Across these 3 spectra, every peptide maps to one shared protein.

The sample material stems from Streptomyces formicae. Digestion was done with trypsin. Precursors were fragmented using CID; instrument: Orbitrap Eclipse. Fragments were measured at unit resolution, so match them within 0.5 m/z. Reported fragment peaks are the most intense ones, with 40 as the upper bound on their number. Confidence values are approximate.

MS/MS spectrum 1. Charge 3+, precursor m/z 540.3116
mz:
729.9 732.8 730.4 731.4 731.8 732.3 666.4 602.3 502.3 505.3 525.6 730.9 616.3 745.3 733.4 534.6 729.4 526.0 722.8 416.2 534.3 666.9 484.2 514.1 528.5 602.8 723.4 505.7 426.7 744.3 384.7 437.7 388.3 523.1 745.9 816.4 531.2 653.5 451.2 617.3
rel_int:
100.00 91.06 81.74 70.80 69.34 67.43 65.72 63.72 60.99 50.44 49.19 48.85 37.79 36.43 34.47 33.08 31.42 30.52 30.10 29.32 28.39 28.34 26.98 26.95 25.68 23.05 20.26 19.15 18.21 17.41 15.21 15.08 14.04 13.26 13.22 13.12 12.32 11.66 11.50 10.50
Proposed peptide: (+304.21)-RVATAAEAEQLR
Confidence: 99%
Peak annotations: 416.2 [y3], 437.7 [b6(2+)], 502.3 [b7(2+)], 534.6 [precursor-18(3+)], 602.3 [b9(2+)], 616.3 [y5], 617.3 [y5+i], 666.4 [b10(2+)], 722.8 [b11(2+)], 745.3 [y6], 816.4 [y7]

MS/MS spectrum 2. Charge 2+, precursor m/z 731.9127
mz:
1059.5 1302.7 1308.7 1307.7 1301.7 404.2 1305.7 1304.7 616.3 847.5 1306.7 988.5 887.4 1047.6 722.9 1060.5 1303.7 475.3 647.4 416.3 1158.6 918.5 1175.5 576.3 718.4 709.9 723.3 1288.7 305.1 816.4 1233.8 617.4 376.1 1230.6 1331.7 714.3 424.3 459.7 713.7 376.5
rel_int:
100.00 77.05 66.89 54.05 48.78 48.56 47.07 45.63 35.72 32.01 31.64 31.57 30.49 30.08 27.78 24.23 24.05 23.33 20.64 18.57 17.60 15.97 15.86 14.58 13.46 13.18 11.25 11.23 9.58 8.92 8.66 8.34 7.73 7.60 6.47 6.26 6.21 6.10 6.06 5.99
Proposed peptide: (+304.21)-VATAAEAEQLR
Confidence: 99%
Peak annotations: 376.1 [a1], 404.2 [b1], 416.3 [y3], 475.3 [b2], 576.3 [b3], 616.3 [y5], 617.4 [y5+i], 647.4 [b4], 718.4 [b5], 722.9 [precursor-18(2+)], 816.4 [y7], 847.5 [b6], 887.4 [y8], 918.5 [b7], 988.5 [y9], 1047.6 [b8], 1059.5 [y10], 1060.5 [y10+i], 1158.6 [b9-17], 1175.5 [b9], 1288.7 [b10]

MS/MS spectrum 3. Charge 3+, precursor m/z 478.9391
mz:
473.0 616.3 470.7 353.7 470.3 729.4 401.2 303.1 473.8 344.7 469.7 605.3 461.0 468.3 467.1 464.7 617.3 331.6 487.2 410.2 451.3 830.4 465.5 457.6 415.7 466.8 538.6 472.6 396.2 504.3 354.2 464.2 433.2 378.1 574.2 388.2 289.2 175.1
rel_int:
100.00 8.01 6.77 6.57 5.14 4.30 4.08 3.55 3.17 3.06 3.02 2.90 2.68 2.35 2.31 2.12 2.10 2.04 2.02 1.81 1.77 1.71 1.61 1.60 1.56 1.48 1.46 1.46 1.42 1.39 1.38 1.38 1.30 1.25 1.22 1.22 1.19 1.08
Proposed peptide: (+304.21)-YHTIEQALR
Confidence: 99%
Peak annotations: 303.1 [b2(2+)], 353.7 [b3(2+)], 401.2 [b4-18(2+)], 468.3 [b1], 470.3 [y4-17], 473.0 [precursor-18(3+)], 487.2 [y4], 605.3 [b2], 616.3 [y5], 617.3 [y5+i], 729.4 [y6]

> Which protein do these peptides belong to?
Putative transcriptional regulator of N-Acetylglucosamine utilization, GntR family (KY5_0695c, A0A291Q2G1).

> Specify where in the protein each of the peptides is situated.
YHTIEQALR (14-22), RVATAAEAEQLR (110-121), VATAAEAEQLR (111-121).

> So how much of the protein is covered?
They cover 21 of 243 residues (9%).